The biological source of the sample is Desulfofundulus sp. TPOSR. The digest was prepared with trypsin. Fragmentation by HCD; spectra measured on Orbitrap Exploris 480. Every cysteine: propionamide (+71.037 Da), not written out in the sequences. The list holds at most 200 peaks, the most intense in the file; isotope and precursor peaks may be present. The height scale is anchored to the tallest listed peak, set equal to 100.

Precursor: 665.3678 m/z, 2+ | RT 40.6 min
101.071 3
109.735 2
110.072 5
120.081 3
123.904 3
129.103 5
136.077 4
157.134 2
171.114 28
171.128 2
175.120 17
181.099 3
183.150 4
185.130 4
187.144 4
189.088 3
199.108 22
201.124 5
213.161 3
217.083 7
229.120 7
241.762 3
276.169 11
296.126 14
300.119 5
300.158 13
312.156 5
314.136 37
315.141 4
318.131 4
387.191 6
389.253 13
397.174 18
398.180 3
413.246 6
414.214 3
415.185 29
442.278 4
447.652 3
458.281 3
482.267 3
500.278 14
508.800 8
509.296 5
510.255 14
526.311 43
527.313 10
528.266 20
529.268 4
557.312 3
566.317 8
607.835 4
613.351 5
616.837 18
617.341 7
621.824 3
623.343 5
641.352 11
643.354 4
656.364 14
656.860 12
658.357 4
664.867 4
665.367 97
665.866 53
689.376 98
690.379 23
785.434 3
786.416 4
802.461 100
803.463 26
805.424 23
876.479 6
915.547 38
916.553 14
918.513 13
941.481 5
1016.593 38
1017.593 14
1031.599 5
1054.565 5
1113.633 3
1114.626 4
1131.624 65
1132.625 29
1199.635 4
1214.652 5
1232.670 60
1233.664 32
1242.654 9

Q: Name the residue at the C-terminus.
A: R, that is, arginine.

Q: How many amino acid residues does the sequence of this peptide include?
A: Residues: 11.

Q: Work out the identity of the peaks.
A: [(175.120, "y1"), (276.169, "y2"), (389.253, "y3"), (526.311, "y4"), (689.376, "y5"), (802.461, "y6"), (915.547, "y7"), (458.281, "y7^2+"), (1016.593, "y8"), (508.800, "y8^2+"), (1131.624, "y9"), (566.317, "y9^2+"), (1232.670, "y10"), (616.837, "y10^2+"), (199.108, "b2"), (314.136, "b3"), (415.185, "b4"), (528.266, "b5"), (641.352, "b6"), (941.481, "b8"), (1054.565, "b9"), (785.434, "y6-17"), (557.312, "y9-18^2+"), (1214.652, "y10-18"), (607.835, "y10-18^2+"), (181.099, "b2-18"), (296.126, "b3-18"), (397.174, "b4-18"), (510.255, "b5-18"), (623.343, "b6-18"), (786.416, "b7-18"), (171.114, "a2"), (387.191, "a4"), (500.278, "a5"), (656.364, "parent-18^2+"), (665.367, "parent^2+"), (189.088, "internal TD-28"), (217.083, "internal TD"), (300.119, "internal TDT-18"), (318.131, "internal TDT"), (414.214, "internal LYH"), (110.072, "H immonium"), (136.077, "Y immonium"), (315.141, "b3 isotope"), (398.180, "b4-18 isotope"), (527.313, "y4 isotope"), (529.268, "b5 isotope"), (617.341, "y10^2+ isotope"), (656.860, "parent-18^2+ isotope"), (665.866, "parent^2+ isotope"), (690.379, "y5 isotope"), (803.463, "y6 isotope"), (916.553, "y7 isotope"), (1017.593, "y8 isotope"), (1132.625, "y9 isotope"), (1233.664, "y10 isotope")]

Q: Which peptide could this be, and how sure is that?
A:
1. PTDTLLYHLTR	firm